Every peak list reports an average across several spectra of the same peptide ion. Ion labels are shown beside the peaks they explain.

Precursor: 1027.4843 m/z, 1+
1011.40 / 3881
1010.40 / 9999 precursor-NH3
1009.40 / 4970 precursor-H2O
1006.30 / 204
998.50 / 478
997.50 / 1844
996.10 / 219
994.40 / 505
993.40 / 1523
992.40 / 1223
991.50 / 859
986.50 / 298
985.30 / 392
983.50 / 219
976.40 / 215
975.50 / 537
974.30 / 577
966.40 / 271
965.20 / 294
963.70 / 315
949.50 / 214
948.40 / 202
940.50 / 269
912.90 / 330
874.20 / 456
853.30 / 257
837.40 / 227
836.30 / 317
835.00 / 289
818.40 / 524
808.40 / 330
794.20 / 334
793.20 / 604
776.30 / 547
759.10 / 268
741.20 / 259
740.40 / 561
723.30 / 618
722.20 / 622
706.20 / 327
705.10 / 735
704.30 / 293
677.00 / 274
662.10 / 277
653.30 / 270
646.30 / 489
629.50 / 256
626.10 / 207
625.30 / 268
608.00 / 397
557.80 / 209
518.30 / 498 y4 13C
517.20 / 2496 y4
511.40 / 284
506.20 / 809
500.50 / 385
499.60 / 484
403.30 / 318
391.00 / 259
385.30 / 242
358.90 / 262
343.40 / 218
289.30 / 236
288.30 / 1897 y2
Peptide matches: {"SFFENDLR": "very high"}
Molecular formula: C46H66N12O15 | Monoisotopic mass: 1026.4771 Da | Matched intensity: 41% | Taxon: Escherichia coli | Residues the ladder does not order: S1-E4, N5-D6, L7-R8

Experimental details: The biological material was derived from Escherichia coli. MS2 fragmentation method: CID. Low-resolution MS/MS; allow 0.5 m/z on fragment masses.